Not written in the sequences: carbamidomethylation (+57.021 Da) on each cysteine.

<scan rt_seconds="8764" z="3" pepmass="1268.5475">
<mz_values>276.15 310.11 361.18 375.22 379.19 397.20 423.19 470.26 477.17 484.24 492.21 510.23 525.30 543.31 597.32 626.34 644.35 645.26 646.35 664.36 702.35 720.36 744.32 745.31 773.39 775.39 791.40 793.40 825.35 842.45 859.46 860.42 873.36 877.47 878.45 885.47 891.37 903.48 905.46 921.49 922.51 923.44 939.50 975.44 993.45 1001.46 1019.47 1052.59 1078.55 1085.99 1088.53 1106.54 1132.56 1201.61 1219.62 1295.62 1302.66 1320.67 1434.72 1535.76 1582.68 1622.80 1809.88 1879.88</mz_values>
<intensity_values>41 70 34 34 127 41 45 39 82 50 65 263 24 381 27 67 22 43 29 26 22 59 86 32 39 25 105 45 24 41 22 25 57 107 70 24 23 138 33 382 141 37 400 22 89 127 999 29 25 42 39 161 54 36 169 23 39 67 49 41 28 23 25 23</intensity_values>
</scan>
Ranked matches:
- GHDLSPLASDILTNTSGS(ph)MDEGDDY(ph)LPPTTPAVEK: 0.40
- GHDLSPLASDILTNTSGS(ph)MDEGDDYLPPTT(ph)PAVEK: 0.20
- GHDLSPLASDILTNTSGS(ph)MDEGDDYLPPT(ph)TPAVEK: 0.15
- GHDLSPLASDILTNTS(ph)GSMDEGDDY(ph)LPPTTPAVEK: 0.10
- anything else: 0.15
From protein: Microtubule-associated protein 2 (Map2, P15146) | Residues: 724-758 | Precursor neutral mass: 3802.621 Da
Annotated peaks for the leading candidate:
  939.50 y9
  921.49 y9-H2O
  543.31 y5
  1219.62 b12
  1106.54 b11
  791.40 b8
  993.45 b10
  310.11 b3
  1320.67 b13
  626.34 y6-H2O
  492.21 b5-H2O
  720.36 b7
  484.24 int PLASD
  1434.72 b14
  423.19 b4
  1535.76 b15
  276.15 y2
  842.45 y8
  397.20 int PPTT
  773.39 b8-H2O
  1302.66 b13-H2O
  1088.53 b11-H2O
  470.26 y9 2+
  1201.61 b12-H2O
  375.22 y3
  1052.59 y10
  1582.68 y14
  597.32 int PLASDI
  860.42 b9-H2O
  525.30 y5-H2O
  1622.80 b16
  1879.88 b19-H3PO4
  1295.62 y11
  644.35 y6
  975.44 b10-H2O
  702.35 b7-H2O

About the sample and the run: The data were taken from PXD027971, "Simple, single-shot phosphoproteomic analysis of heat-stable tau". Species in the dataset: Macaca mulatta and Rattus norvegicus. Proteins were subjected to digestion with trypsin. Note that the instrument was Q Exactive.